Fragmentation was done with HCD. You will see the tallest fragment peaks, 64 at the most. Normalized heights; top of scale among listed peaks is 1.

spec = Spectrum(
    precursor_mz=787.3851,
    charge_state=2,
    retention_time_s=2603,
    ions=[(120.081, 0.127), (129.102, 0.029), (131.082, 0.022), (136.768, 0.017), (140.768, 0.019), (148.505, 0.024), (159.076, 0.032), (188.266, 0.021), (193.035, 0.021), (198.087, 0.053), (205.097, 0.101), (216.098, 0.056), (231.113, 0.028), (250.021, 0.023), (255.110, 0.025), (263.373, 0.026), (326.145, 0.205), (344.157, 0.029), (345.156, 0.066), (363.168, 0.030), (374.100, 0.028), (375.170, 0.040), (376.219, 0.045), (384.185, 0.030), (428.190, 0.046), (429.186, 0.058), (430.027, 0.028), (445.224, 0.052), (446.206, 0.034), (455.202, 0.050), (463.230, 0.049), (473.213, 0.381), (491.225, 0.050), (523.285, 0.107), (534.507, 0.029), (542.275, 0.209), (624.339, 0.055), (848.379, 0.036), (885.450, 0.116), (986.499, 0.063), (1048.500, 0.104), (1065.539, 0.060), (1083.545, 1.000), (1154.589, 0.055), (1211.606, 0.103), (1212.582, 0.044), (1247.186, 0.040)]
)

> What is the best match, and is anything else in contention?
FGGTGAPTGGFTFGTAK
Match probability: 99%

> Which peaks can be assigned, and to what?
1083.545 y11 | 473.213 b6-H2O | 542.275 y11^2 | 120.081 Imm-F | 885.450 y9 | 523.285 y5 | 1211.606 y13 | 205.097 b2 | 345.156 b4-H2O | 986.499 y10 | 1065.539 y11-H2O | 216.098 internal-GGT | 624.339 y6 | 1154.589 y12 | 198.087 internal-GGT-H2O | 491.225 b6 | 463.230 a6 | 376.219 y4 | 159.076 internal-GT | 363.168 b4 | 129.102 y1-H2O | 131.082 internal-GT-CO